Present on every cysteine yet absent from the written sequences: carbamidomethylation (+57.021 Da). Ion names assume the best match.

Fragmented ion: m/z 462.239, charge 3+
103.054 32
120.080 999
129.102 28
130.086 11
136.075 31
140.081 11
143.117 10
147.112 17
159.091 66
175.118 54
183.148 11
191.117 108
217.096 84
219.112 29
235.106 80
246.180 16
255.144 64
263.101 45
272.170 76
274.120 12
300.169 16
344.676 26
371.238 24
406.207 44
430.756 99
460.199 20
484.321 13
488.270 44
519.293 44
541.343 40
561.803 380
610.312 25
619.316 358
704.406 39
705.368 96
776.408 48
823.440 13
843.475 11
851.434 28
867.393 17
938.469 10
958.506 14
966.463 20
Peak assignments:
y1 175.118
y2 272.170
y3 371.238
y4 484.321
y5 541.343
y6 704.406
y7 2+ 430.756
y8 2+ 488.270
y9 2+ 561.803
y10 2+ 619.316
b2 263.101
y2-NH3 255.144
y7-NH3 843.475
y8-NH3 958.506
y10-H2O 2+ 610.312
a2 235.106
immonium F 120.080
immonium Y 136.075
Best candidate: FDFDRYGLVPR (confidence 99%)
Monoisotopic mass: 1383.6935 Da | Observed mass: 1383.695 Da

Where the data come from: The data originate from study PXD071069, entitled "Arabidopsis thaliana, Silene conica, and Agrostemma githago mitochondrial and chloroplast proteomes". The study asks how loss of mitochondrial tRNA and ribosomal protein genes has reshaped the mitochondrial translation machinery, by comparing proteomes of purified mitochondria, purified chloroplasts and total leaf tissue across flowering plants with different mitochondrial gene content. Two biological replicates were taken per species and sample type. This subset holds the Arabidopsis thaliana purified chloroplast replicates. Conditions of this sample: organism: Arabidopsis thaliana; strain: Col-0; material: purified chloroplasts from rosette leaves; time: about 9 weeks after sowing; medium: potting mix, short day (10 h light); extract: PreOmics iST lysis, S-trap tryptic digest. The proteins had been digested by trypsin. Spectra were recorded on Q Exactive HF using HCD fragmentation.